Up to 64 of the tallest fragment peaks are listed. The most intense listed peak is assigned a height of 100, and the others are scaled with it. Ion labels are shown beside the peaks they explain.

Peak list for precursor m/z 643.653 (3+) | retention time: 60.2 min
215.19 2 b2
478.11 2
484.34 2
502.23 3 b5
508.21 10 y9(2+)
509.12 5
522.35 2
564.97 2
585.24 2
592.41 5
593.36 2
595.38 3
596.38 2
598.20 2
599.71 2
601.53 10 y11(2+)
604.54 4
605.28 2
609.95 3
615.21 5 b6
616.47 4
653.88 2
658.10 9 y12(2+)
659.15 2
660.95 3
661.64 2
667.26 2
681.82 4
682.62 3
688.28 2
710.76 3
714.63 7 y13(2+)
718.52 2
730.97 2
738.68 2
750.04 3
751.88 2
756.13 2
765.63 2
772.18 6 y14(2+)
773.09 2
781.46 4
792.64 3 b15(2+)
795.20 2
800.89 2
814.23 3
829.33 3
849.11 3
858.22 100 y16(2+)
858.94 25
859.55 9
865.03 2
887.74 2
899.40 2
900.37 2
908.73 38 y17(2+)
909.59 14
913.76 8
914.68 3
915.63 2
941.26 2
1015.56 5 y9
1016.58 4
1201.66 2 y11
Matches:
  ITGDDIIGEPDDVENAKK (prob. 99%)
PTMs: none
Intensity explained: 53%
Neutral mass: 1927.937 Da
Stretches of unproven order: G3-D4, G8-E9, P10-N15, A16-K18

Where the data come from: The sample analysed here came from Haloferax volcanii. Proteins were digested with trypsin. MS instrument: LTQ Orbitrap Velos | fragmentation: CID. The fragment scans are low resolution (about ±0.5 m/z).